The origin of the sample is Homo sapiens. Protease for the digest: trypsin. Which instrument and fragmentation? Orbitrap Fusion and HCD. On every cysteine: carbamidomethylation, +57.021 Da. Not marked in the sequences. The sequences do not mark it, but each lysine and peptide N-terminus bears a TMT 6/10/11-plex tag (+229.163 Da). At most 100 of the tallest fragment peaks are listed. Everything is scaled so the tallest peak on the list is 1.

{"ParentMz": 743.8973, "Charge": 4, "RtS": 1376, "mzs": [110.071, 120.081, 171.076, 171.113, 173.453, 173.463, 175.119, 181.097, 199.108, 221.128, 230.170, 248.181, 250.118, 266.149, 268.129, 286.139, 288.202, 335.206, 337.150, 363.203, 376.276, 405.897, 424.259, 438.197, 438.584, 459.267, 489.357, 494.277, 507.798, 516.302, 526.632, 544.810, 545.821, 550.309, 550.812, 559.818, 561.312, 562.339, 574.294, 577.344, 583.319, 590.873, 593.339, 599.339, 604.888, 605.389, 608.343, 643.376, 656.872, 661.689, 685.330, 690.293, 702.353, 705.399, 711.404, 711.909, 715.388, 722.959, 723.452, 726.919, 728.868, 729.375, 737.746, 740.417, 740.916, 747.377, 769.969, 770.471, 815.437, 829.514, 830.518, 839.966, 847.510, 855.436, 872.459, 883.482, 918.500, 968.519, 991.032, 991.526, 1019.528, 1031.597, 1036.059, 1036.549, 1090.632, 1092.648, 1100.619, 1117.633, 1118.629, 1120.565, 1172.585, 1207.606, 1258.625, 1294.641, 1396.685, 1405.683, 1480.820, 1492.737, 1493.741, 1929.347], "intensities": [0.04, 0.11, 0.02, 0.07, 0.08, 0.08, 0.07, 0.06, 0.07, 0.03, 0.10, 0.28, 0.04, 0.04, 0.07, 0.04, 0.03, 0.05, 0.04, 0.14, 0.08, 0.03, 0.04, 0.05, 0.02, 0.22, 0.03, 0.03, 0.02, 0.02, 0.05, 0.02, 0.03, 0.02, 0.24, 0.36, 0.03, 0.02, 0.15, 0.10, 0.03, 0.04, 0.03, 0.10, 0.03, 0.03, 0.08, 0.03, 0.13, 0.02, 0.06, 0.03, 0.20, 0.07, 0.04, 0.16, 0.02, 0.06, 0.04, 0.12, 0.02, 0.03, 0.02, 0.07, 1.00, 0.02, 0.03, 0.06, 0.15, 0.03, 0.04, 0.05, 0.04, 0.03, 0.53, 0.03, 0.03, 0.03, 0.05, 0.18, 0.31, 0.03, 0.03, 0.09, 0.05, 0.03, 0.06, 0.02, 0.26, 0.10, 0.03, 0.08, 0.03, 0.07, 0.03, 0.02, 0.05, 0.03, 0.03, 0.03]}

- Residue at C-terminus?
  It is arginine (R).

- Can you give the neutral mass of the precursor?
  First m/z − 1.00728, then × 4: 2971.560 Da.

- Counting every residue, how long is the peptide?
  24 residues in total.

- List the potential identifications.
  MKEPSSPPPAPTSSTFGLQDGNLR - 99%

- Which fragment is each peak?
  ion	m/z
b10^2	740.92
y8	872.46
b6^2	559.82
y9	1019.53
b6	1118.63
b6-18^2	550.81
y4	459.27
y6	702.35
parent^3	991.53
y5	574.29
y7	815.44
int. PPPA	363.20
b8^2	656.87
immonium F	120.08
y10	1120.57
whole tag	230.17
b7-18^2	599.34
y11	1207.61
b7^2	608.34
int. PTS-18	268.13
y1	175.12
int. GL	171.11
y12	1294.64
int. PT	199.11
b9^2	705.40
int. PT-18	181.10
y6-17	685.33
b6-18	1100.62
a6	1090.63
b10	1480.82
b12^2	839.97
b3	847.51
b3^2	424.26
int. PTS	286.14
int. PPA	266.15
y8-17	855.44
y14 iso1	1493.74
b15-18^2	968.52
b5	1031.60
y14	1492.74
b13^2	883.48
y2	288.20
b5^2	516.30

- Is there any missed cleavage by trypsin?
  1 in total, after K2.

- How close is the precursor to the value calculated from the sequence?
  Calculation gives m/z 743.8943, hence an error of +4.1 ppm.

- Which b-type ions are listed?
  b3, b5, b6, b7, b8, b9, b10, b12 and b13.